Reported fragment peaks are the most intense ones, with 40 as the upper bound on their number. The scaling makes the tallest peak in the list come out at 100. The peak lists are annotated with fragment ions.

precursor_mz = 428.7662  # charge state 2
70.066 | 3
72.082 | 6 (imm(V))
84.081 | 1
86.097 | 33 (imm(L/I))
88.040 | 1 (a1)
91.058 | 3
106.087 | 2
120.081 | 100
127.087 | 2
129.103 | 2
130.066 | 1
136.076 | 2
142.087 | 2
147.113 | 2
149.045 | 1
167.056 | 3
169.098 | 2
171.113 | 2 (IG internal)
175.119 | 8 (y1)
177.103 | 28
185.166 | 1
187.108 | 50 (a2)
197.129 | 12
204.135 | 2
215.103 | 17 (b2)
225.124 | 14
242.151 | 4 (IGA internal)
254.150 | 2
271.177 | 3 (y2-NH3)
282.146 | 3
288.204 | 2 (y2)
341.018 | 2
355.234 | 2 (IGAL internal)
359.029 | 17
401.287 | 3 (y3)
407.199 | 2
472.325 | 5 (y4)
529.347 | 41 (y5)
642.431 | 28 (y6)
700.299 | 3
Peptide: DVIGALLR (99%)
Modifications: none
Chemical formula: C38H69N11O11
Cleavages seen: 6 of 7
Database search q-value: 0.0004

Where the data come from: In terms of species, the sample is from Sordaria macrospora. Recorded for this sample: material: mycelium; medium: Sordaria Westergaard's medium with 50 nM biotin and 40 mg/L arginine; time: 4 days growth; treatment: biotin boost 10 µM, 30 min; extract: biotin affinity purification (Strep-Tactin). Digest: trypsin. The spectra were recorded on Q Exactive HF. Fragment m/z values are singly charged equivalents where a charge could be assigned, and as recorded otherwise.